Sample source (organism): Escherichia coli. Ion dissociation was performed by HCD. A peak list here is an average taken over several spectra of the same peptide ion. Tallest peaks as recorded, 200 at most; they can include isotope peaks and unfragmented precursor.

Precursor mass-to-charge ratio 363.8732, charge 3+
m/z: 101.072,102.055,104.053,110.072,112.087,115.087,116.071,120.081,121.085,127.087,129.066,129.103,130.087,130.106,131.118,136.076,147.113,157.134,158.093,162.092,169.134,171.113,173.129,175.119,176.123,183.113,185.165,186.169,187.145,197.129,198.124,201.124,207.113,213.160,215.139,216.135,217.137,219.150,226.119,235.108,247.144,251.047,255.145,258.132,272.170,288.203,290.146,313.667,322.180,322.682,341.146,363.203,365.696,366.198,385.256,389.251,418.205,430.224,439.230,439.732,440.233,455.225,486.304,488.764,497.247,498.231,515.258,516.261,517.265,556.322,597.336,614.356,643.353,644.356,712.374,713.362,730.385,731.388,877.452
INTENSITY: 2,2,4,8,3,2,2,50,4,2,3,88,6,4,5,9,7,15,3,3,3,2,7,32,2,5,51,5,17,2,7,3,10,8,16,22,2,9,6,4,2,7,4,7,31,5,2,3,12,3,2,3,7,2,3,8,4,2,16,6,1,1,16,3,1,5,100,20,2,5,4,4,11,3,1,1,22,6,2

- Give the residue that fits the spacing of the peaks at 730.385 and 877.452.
  The gap equals 147.067 and corresponds to phenylalanine (F), which has a residue mass of 147.068.

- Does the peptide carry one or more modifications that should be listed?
  No.

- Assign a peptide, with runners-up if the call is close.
  LVFSKPQDR (confident)

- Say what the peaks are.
  101.072: Q immonium, 112.087: R-NH3 immonium, 120.081: F immonium, 121.085: F immonium isotope, 158.093: y_1-NH3+, 175.119: y_1+, 176.123: y_1+ isotope, 185.165: a_2+, 186.169: a_2+ isotope, 198.124: int(PQ-CO), 207.113: int(FS-CO), 213.160: b_2+, 216.135: int(SK), 217.137: int(SK) isotope, 219.150: int(VF-CO), 226.119: int(PQ), 235.108: int(FS), 247.144: int(VF), 258.132: y_4++, 290.146: y_2+, 313.667: y_5-NH3++, 322.180: y_5++, 322.682: y_5++ isotope, 341.146: int(PQD), 363.203: int(FSK), 365.696: y_6++, 366.198: y_6++ isotope, 418.205: y_3+, 430.224: y_7-H2O++, 439.230: y_7++, 439.732: y_7++ isotope, 440.233: y_7++ 2nd isotope, 488.764: y_8++, 497.247: y_4-H2O+, 498.231: y_4-NH3+, 515.258: y_4+, 516.261: y_4+ isotope, 517.265: y_4+ 2nd isotope, 643.353: y_5+, 644.356: y_5+ isotope, 712.374: y_6-H2O+, 713.362: y_6-NH3+, 730.385: y_6+, 731.388: y_6+ isotope, 877.452: y_7+

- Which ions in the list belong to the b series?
  b2.